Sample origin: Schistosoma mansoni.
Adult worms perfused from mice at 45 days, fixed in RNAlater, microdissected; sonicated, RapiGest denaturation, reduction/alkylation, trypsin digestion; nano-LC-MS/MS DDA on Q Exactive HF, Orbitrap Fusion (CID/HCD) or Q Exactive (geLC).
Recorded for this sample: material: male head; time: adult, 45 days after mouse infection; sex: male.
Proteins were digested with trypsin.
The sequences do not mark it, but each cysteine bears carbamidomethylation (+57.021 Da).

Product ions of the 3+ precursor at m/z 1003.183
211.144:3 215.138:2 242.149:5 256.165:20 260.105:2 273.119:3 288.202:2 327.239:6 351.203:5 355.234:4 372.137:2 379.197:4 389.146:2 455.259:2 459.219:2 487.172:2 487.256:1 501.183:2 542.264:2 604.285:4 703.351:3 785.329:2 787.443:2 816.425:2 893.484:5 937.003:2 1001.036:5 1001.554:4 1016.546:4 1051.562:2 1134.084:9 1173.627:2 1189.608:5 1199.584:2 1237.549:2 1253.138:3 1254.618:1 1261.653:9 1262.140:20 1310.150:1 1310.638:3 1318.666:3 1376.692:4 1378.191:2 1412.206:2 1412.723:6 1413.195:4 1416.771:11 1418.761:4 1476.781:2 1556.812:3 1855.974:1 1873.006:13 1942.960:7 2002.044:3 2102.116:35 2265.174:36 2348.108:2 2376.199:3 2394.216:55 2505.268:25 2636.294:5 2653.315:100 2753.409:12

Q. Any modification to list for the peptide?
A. Nope.

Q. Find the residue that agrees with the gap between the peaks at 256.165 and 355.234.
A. Difference 99.069, in line with valine (V) (residue mass 99.068).

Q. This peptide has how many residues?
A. The peptide has 28 residues.

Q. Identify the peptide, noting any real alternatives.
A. IAAVMQEYTQSGGVRPFGVSLLVAGWDR, 0.99

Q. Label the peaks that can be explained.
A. {"242.149": "internal-AAV", "256.165": "b3", "260.105": "internal-MQ", "273.119": "y2-NH3", "327.239": "a4", "355.234": "b4", "389.146": "internal-MQE", "604.285": "y5", "703.351": "y6", "816.425": "y7", "893.484": "y17++", "937.003": "y18++", "1001.036": "y19++", "1016.546": "y9", "1051.562": "y20++", "1253.138": "y23-NH3++", "1261.653": "y23++", "1318.666": "y24-NH3++", "1376.692": "y25++", "1412.206": "y26++", "1416.771": "y13", "1855.974": "y18-NH3", "1873.006": "y18", "2102.116": "y20", "2265.174": "y21", "2376.199": "y22-H2O", "2394.216": "y22", "2505.268": "y23-NH3", "2636.294": "y24-NH3", "2653.315": "y24"}

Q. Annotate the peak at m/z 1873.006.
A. The peak at m/z 1873.006 belongs to y18, i.e. the last 18 residues (SGGVRPFGVSLLVAGWDR), charge 1+.

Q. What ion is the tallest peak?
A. At m/z 2653.315: y24, corresponding to the last 24 residues (MQEYTQSGGVRPFGVSLLVAGWDR), charge 1+.

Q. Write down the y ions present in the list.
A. y5, y6, y7, y9, y13, y17, y18, y19, y20, y21, y22, y23, y24, y25 and y26.

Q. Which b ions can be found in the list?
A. b3 and b4.